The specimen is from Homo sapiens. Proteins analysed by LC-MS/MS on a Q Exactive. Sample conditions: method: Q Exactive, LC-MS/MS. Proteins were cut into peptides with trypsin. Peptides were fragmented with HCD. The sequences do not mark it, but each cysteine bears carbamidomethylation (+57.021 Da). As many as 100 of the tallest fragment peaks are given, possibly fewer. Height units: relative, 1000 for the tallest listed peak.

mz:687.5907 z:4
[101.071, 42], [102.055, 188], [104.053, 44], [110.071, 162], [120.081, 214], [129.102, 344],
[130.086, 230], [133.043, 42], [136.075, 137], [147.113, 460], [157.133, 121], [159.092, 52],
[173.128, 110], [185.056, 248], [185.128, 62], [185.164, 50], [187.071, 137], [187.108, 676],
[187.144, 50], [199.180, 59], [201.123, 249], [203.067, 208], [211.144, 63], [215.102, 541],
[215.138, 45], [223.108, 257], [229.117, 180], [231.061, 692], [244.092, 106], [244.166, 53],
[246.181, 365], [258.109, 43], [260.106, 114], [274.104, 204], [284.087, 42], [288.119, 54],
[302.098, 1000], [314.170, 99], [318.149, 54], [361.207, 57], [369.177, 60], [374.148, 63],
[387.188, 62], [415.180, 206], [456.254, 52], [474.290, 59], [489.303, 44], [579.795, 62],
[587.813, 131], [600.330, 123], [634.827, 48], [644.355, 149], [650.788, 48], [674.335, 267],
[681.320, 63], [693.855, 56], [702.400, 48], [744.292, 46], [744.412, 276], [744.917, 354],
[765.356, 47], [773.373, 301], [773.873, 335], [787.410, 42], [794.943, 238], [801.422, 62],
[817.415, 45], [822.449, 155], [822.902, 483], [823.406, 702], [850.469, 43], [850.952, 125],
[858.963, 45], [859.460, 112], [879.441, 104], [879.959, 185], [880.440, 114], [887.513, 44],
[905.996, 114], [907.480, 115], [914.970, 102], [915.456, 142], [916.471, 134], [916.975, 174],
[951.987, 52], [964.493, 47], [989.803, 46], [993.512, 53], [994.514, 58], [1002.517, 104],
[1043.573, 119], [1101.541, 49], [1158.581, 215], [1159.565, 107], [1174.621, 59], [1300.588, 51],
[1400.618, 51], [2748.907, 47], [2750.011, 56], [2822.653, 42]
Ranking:
1) DVVEN[Deamidated]GETADQTLSLMEQLRGEALK | 99%
Chemical formula: C114H191N31O45S
Matched intensity: 39%
Source protein: Glutamine--tRNA ligase (QARS1, P47897)
Organism: Homo sapiens
Neutral mass: 2746.334 Da
Interpreted peaks: y1 (147.113); y9 (1043.573); y10 (1174.621); y10^2+ (587.813); y11^2+ (644.355); y13^2+ (744.412); y14^2+ (794.943); y15^2+ (858.963); y16^2+ (916.471); y17^2+ (951.987); y18^2+ (1002.517); b2 (215.102); b3 (314.170); b7 (744.292); y1-H2O (129.102); y1-NH3 (130.086); y15-NH3^2+ (850.469); y16-H2O^2+ (907.480); y18-H2O^2+ (993.512); a2 (187.108); GEA internal (258.109); EN[Deamidated]G-H2O internal (284.087); GET internal (288.119); EN[Deamidated]G internal (302.098); LRGE internal (456.254); imm(Q) (101.071); imm(E) (102.055); imm(M) (104.053); y13^2+ M+1 (744.917); y16^2+ M+1 (916.975)